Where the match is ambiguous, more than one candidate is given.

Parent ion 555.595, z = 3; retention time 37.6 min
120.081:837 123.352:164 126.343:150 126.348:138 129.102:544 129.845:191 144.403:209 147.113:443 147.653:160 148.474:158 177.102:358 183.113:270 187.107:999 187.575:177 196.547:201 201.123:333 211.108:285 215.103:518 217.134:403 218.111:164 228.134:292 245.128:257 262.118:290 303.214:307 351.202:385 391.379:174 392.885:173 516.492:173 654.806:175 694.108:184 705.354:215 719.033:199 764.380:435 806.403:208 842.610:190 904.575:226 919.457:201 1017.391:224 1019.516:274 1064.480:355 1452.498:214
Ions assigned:
147.113 → y1 +K
303.214 → y2 +R
705.354 → y6
806.403 → y7 +T
1064.480 → y9 +EE
654.806 → y11^2 +PF
228.134 → b2 +LN
129.102 → y1-H2O
211.108 → b2-NH3
120.081 → Imm-F
Sequence: LNEPFEETTADDRK 0.99
Chemical formula: C70H109N19O28
Cleavages seen: 7 of 13
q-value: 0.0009
Neutral mass: 1663.763 Da

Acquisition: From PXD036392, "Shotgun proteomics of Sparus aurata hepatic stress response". Derived from Sparus aurata. Label-free shotgun proteomics of gilthead seabream liver to characterise the hepatic stress response. Three separate trials (overcrowding, repeated net handling with air exposure, and hypoxia) each compared a control group with a challenged group in triplicate tanks, with two fish sampled per tank. Conditions of this sample: material: liver; trial: hypoxia; time: 48 h. Proteins were subjected to digestion with trypsin. Instrument: Q Exactive.